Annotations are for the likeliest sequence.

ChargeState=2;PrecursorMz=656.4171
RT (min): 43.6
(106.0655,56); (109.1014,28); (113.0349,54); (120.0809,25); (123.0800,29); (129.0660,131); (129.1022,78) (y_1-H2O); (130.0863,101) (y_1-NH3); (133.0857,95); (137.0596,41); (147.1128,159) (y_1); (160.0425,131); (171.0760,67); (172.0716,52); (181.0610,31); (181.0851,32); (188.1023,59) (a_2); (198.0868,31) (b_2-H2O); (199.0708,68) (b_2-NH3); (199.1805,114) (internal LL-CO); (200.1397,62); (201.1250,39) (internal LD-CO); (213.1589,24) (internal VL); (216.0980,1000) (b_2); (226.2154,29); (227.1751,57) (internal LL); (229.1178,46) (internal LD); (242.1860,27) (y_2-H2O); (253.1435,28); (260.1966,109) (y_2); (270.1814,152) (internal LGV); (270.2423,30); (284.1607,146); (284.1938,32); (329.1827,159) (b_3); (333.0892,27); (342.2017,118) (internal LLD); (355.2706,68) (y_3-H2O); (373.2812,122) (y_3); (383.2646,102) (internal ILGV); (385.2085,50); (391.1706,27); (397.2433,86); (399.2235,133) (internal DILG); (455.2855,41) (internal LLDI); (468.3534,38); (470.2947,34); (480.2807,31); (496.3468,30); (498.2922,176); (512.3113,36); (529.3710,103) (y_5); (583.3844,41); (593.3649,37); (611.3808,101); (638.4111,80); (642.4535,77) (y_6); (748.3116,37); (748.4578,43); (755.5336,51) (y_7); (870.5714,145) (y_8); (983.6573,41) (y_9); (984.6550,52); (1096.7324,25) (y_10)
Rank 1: TNLLDILGVLIK (very high, 99%)
Modified residues: none | Calculated monoisotopic mass: 1310.8173 Da | Explained intensity: 62% | Bond coverage: 9 of 11 | Taxon: Plasmodium falciparum | Residues whose order the peaks leave open: T1-N2, G8-V9

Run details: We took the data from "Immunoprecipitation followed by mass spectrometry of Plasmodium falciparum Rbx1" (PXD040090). Sample: Plasmodium falciparum 3D7. Sample details: genotype: episomal PfRbx1-myc expression; treatment: Myc-Trap immunoprecipitation; extract: anti-Myc immunoprecipitate eluate. enzyme=trypsin. The instrument was Q Exactive HF, and the fragmentation method was HCD.